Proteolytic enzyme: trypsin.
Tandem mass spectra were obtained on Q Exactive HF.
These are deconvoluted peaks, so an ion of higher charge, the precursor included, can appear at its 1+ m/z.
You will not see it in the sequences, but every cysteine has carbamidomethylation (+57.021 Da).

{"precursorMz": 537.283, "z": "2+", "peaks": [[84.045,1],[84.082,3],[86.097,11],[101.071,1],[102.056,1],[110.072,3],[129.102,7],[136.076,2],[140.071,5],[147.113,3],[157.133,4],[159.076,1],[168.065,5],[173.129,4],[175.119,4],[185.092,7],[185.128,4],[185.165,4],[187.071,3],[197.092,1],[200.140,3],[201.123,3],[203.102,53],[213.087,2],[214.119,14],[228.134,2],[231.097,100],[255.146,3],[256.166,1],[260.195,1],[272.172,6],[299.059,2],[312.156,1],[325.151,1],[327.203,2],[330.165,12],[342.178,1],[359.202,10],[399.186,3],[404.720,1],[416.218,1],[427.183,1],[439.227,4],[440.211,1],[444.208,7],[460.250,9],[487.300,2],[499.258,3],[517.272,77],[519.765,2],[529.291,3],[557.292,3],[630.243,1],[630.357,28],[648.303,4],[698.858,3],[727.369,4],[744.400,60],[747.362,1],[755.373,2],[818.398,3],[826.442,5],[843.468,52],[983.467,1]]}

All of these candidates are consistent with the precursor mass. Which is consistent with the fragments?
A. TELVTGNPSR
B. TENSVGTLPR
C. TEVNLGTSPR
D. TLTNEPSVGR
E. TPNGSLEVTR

Best fit: C

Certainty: 0.99
Explained peaks:
* 84.045 = imm(E-H2O)
* 86.097 = imm(L/I)
* 102.056 = imm(E)
* 159.076 = int(GT)
* 175.119 = y1
* 185.092 = int(SP)
* 200.140 = int(NL-CO)
* 203.102 = a2
* 213.087 = b2-H2O
* 214.119 = int(VN)
* 228.134 = int(NL)
* 231.097 = b2
* 255.146 = y2-NH3
* 272.172 = y2
* 312.156 = b3-H2O
* 327.203 = int(VNL)
* 330.165 = b3
* 342.178 = y3-NH3
* 359.202 = y3
* 427.183 = b4-NH3
* 444.208 = b4
* 460.250 = y4
* 499.258 = y5-H2O
* 517.272 = y5
* 557.292 = b5
* 630.357 = y6
* 727.369 = y7-NH3
* 744.400 = y7
* 826.442 = y8-NH3
* 843.468 = y8